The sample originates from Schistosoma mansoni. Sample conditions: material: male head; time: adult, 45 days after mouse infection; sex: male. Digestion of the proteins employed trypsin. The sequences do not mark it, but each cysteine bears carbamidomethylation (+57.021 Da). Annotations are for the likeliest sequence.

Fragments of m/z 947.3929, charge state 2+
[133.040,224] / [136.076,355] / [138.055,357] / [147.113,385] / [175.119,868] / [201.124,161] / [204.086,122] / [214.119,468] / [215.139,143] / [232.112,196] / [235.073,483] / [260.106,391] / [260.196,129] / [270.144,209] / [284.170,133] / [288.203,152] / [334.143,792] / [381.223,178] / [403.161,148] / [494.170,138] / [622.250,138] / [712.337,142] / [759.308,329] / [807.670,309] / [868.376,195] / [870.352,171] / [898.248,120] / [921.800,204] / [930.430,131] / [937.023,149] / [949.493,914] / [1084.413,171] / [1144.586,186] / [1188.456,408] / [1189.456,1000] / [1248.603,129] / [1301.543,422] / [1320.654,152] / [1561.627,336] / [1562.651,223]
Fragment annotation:
y1 +K: 147.11
y5: 622.25
y6 +H: 759.31
y10: 1188.46
y11 +L: 1301.54
b2 +M(ox)S: 235.07
b3 +V: 334.14
b4 +C: 494.17
y2-NH3: 201.12
b3-CH4SO: 270.14
Possible sequences:
#1 M(ox)SVCVLGDEQHCDEAK [confident, 99%]
Modified residues: oxidation on M1
Chemical formula: C74H120N22O30S3
Monoisotopic mass: 1892.7703 Da
Error: +0.5 ppm
Explained intensity: 29%
Bond coverage: 8 of 15
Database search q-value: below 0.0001
Observed mass: 1892.771 Da